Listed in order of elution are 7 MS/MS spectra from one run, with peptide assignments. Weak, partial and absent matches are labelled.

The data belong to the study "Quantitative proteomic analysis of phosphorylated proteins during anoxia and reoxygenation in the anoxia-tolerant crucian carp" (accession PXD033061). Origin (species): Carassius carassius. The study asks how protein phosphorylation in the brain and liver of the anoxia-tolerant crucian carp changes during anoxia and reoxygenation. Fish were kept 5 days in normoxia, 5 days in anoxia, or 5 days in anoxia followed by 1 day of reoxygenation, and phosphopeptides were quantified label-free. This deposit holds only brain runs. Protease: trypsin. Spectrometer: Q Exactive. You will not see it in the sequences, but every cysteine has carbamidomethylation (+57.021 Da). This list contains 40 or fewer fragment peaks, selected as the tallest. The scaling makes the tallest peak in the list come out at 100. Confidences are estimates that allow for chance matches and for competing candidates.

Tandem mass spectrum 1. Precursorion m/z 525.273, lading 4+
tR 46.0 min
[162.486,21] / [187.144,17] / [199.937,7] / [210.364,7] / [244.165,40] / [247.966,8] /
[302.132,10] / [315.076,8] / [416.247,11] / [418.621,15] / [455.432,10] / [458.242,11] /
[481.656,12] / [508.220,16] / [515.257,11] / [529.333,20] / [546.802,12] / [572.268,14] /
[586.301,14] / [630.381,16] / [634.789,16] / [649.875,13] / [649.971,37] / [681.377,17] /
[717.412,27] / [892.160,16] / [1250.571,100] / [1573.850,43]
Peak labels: y2 244.17, y4 416.25, y5 529.33, y6 630.38, y7 717.41, b11(2+) 634.79, b11-18 1250.57
Peptide matches: {"KHS[Phospho]PQHATTLSLSTLATPK": "more likely than not, 65%", "KHSPQHATT[Phospho]LSLSTLATPK": "less likely, 10%", "KHSPQHAT[Phospho]TLSLSTLATPK": "less likely, 10%", "KHSPQHATTLS[Phospho]LSTLATPK": "less likely, 10%"}
The fragments leave the site open.

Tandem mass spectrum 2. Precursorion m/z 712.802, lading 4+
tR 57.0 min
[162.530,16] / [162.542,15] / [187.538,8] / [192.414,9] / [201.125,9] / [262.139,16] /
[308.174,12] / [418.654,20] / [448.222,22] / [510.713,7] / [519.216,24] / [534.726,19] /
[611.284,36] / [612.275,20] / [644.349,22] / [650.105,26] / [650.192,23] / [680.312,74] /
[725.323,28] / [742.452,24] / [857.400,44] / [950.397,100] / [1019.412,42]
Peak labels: y2 262.14, y3 448.22, y4 611.28, y5 725.32, y8(2+) 534.73, b3 308.17, b9 950.40, b10(2+) 519.22, y14-98(2+) 857.40, b10-18 1019.41
Peptide matches: {"IGHHSTSDDSSAYRS[Phospho]VDEVNYWDK": "about even, 60%", "IGHHSTSDDSS[Phospho]AYRSVDEVNYWDK": "less likely, 20%", "other": "less likely, 20%"}
The fragments leave the site open.

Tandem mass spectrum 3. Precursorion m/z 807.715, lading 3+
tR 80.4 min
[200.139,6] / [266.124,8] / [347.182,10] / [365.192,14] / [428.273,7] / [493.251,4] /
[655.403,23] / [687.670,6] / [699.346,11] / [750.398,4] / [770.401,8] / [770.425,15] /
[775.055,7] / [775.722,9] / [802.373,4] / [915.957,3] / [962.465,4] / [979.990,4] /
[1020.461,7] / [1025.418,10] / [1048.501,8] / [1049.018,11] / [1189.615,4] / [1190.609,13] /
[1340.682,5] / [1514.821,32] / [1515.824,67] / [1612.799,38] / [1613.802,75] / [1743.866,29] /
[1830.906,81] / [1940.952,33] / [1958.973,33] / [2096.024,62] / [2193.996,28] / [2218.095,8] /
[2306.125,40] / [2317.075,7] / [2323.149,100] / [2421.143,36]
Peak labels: y3 428.27, y5 655.40, y6 770.43, y19 2194.00, b3 365.19, b4 493.25, y14-98(2+) 770.40, y16-98 1743.87, y17-98 1830.91, y17-98(2+) 915.96, y18-98 1958.97, y18-98(2+) 979.99, y18-17(2+) 1020.46, y19-98 2096.02, b3-18 347.18, a2 200.14, p-98(3+) 775.06, int(HQ) 266.12
Peptide matches: {"NLHQSGFSLSGS[Phospho]QIDDNIPRR": "less likely, 35%", "NLHQSGFS[Phospho]LSGSQIDDNIPRR": "less likely, 30%", "NLHQSGFSLS[Phospho]GSQIDDNIPRR": "less likely, 25%", "other": "less likely, 10%"}
The fragments leave the site open.

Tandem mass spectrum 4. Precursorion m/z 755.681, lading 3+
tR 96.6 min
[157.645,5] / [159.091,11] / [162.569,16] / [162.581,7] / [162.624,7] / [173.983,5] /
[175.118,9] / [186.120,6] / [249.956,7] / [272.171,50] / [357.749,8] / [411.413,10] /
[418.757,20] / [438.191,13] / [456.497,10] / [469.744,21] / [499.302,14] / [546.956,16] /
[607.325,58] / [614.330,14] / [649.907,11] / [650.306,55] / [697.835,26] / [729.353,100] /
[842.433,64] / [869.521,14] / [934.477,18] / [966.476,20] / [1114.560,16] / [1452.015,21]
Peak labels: y1 175.12, y2 272.17, y4 499.30, y5 614.33, y6 729.35, y7 842.43, y10 1114.56, b9-98 966.48
Peptide matches: {"NLHQS[Phospho]GFSLSGSQIDDNIPR": "about even, 40%", "NLHQSGFS[Phospho]LSGSQIDDNIPR": "less likely, 35%", "NLHQSGFSLS[Phospho]GSQIDDNIPR": "less likely, 10%"}
The fragments leave the site open.

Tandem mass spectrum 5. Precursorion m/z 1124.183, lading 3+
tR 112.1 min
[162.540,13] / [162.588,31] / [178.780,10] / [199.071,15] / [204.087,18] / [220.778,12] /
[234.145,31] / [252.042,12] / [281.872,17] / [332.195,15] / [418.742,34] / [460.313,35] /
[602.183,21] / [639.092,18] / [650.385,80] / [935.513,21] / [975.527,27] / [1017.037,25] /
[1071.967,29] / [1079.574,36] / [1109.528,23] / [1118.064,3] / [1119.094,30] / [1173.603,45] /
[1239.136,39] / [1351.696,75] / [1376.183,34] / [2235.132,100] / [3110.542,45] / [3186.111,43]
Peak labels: y2 234.15, y4 460.31, y9 935.51, y11 1079.57, y15 1351.70, y23 2235.13, y23(2+) 1118.06, y27(2+) 1376.18, y24-17(2+) 1173.60, b2-18 199.07, b5-18 602.18
Peptide matches: {"ESENCDCLQGFQLTHSLGGGTGSGM[Oxidation]GTLLISK": "about even, 60%", "other": "about even, 40%"}

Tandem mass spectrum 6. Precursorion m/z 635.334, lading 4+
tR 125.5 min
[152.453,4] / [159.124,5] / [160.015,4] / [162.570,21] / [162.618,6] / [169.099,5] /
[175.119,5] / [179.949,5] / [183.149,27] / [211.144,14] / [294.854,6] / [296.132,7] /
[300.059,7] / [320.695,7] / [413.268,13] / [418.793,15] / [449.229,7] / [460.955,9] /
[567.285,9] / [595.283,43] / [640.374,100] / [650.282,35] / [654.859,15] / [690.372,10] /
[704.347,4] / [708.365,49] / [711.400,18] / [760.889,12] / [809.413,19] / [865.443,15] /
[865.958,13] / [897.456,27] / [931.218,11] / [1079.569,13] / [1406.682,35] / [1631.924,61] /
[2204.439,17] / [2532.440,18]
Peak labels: y1 175.12, y6 640.37, y6(2+) 320.70, y8 897.46, y8(2+) 449.23, y12 1406.68, y15(2+) 865.44, b3 296.13, b6 595.28, b7 708.37, b8 809.41, y10-98 1079.57, y12-98(2+) 654.86, y13-98(2+) 711.40, y15-98 1631.92, a6 567.29, int(PL-28) 183.15, int(PL) 211.14
Peptide matches: {"TGHADLLTPLLTKLS[Phospho]PCPASPLR": "highly likely, 90%"}
Order not shown by the fragments: T1-H3, A4-L6, P9-L11, T12-S15, P16-C17, P18-L22

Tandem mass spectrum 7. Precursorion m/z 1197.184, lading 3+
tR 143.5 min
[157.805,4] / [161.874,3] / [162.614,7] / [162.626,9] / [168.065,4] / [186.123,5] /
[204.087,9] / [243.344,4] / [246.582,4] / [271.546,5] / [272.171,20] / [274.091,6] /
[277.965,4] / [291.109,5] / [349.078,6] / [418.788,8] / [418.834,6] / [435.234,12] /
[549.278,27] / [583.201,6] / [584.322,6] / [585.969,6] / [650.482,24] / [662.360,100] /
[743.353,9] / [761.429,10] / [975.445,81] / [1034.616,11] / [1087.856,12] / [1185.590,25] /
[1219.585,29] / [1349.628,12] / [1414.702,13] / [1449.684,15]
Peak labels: y2 272.17, y3 435.23, y4 549.28, y5 662.36, y6 761.43, y10 1219.59, y12 1449.68, b2 186.12, b9 975.45
Peptide matches: {"KGPDLGEYDPLTQADS[Phospho]EDETEDDDLVLNYPR": "more likely than not, 80%", "KGPDLGEYDPLT[Phospho]QADSEDETEDDDLVLNYPR": "less likely, 10%"}
The fragments leave the site open.